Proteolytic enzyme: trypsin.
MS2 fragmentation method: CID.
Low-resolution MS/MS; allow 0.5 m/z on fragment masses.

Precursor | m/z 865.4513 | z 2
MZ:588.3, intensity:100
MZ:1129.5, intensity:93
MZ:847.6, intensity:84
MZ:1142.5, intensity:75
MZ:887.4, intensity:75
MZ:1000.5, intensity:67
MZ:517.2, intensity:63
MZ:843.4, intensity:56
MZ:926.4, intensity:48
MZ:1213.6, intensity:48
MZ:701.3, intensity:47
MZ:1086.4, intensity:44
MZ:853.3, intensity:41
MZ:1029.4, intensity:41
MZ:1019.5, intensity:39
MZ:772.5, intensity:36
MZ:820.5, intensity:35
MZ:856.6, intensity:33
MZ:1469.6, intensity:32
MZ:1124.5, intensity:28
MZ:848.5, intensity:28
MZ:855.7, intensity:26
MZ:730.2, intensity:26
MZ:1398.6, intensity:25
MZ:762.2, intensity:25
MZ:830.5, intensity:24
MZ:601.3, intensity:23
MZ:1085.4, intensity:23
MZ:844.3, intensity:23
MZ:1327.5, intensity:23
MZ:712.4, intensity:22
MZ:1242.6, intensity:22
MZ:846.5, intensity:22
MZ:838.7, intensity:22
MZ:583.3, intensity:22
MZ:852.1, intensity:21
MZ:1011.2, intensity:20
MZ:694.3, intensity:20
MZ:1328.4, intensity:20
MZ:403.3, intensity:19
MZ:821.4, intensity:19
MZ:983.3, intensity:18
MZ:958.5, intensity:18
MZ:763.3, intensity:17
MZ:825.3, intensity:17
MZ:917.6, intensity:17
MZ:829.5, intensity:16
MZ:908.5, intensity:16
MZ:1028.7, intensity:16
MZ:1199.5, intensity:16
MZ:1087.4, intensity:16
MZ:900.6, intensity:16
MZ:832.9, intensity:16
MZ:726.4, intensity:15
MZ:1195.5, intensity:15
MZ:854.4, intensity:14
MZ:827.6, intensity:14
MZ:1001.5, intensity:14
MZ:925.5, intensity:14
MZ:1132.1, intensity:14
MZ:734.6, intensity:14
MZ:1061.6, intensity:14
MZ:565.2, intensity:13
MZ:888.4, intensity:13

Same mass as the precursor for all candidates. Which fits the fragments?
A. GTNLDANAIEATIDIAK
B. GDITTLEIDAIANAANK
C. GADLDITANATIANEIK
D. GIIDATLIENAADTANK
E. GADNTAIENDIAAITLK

The peptide is GDITTLEIDAIANAANK (B). How many b and y ions does each candidate match? 0 for A, 20 for B, 0 for C, 3 for D and 6 for E.

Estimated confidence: secure
Assignments:
y4	403.3
y5	517.2
y6	588.3
y7	701.3
y8	772.5
y9	887.4
y10	1000.5
y11	1129.5
y11++	565.2
y12	1242.6
b6	601.3
b7	730.2
b8	843.4
b9	958.5
b10	1029.4
b11	1142.5
b12	1213.6
b13	1327.5
b14	1398.6
b15	1469.6
b6-H2O	583.3
b7-H2O	712.4
b8-H2O	825.3
b11-H2O	1124.5
b12-H2O	1195.5
precursor-H2O++	856.6
b8 isotope	844.3
y9 isotope	888.4
y10 isotope	1001.5
b13 isotope	1328.4